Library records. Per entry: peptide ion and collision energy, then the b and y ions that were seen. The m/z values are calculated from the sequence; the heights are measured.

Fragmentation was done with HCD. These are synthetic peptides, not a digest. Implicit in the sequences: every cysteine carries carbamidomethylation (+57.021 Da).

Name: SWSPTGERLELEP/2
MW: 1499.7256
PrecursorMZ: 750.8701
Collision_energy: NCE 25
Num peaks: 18
116.071 100 y1
245.113 13 y2
274.119 73 b2
361.151 37 b3
570.798 46 y10²⁺
572.275 4 b10²⁺
614.314 30 y11²⁺
616.273 9 b6
628.817 16 b11²⁺
693.338 73 b12²⁺
942.489 13 y8
1014.500 6 b9
1043.537 5 y9
1140.589 85 y10
1143.543 18 b10
1227.622 53 y11
1256.627 36 b11
1385.670 89 b12

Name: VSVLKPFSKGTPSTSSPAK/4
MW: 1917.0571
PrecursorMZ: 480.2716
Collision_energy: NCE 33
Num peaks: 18
147.113 68 y1
187.108 62 b2
218.150 11 y2
286.176 7 b3
315.203 52 y3
387.703 27 y8²⁺
402.235 26 y4
489.267 37 y5
507.275 20 y15³⁺
574.301 20 y12²⁺
590.314 38 y6
607.004 32 y18³⁺
647.836 9 y13²⁺
677.346 26 y7
696.362 100 y14²⁺
760.409 25 y15²⁺
774.399 53 y8
932.468 24 y10

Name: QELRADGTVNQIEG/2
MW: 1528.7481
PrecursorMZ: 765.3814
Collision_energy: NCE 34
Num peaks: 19
205.082 15 y2
258.108 13 b2
318.166 8 y3
371.193 7 b3
436.217 19 b8²⁺
485.751 15 b9²⁺
527.294 16 b4
542.773 39 b10²⁺
580.289 3 y11²⁺
606.802 50 b11²⁺
663.344 7 b12²⁺
713.358 48 b6
770.379 11 b7
871.427 70 b8
970.495 100 b9
1084.538 82 b10
1212.597 69 b11
1272.654 4 y12
1325.681 8 b12

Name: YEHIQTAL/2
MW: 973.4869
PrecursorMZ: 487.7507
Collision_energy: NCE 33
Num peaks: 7
132.102 100 y1
203.139 33 y2
304.187 33 y3
430.172 50 b3
543.256 22 b4
671.315 20 b5
772.362 15 b6